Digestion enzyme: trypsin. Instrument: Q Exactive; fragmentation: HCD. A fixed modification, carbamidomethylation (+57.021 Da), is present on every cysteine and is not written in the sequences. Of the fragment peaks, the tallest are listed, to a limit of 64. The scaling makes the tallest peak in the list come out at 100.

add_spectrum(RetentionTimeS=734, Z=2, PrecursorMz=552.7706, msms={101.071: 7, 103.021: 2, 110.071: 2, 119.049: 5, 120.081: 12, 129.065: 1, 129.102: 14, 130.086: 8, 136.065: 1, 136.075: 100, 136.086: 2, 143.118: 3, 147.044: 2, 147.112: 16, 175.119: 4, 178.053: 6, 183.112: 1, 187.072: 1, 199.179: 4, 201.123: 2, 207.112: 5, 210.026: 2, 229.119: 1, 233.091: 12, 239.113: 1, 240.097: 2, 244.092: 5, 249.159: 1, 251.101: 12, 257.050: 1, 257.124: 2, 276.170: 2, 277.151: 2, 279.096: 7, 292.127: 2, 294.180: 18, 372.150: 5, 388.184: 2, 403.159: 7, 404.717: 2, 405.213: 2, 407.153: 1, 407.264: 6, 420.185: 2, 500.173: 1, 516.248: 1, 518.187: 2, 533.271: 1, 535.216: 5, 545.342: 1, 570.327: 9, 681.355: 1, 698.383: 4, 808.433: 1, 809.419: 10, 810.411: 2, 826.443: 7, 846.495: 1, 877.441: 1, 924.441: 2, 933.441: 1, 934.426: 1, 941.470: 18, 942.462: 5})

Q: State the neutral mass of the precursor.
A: The calculation (m/z − 1.00728) × 2 returns 1103.527 Da.

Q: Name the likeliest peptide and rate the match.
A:
* YDQQYLFK (confidence 0.99)

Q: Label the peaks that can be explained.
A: imm. Y 136.075, y7 941.470, y2 294.180, y1 147.112, y1-H2O 129.102, a2 251.101, imm. F 120.081, y6-NH3 809.419, y4 570.327, y1-NH3 130.086, y6 826.443, imm. Q 101.071, b2 279.096, y3 407.264, internal-DQ 244.092, internal-DQQ 372.150, b4 535.216, y5 698.383, y2-NH3 277.151, internal-QQ 257.124, internal-QQY 420.185, y7-NH3 924.441, b4-NH3 518.187, y6-NH3²⁺ 405.213, y2-H2O 276.170, internal-QY 292.127, y5-NH3 681.355, b3 407.153, internal-QQYL 533.271

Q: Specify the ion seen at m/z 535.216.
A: It is b4 at m/z 535.216: the first 4 residues (YDQQ), charge 1+.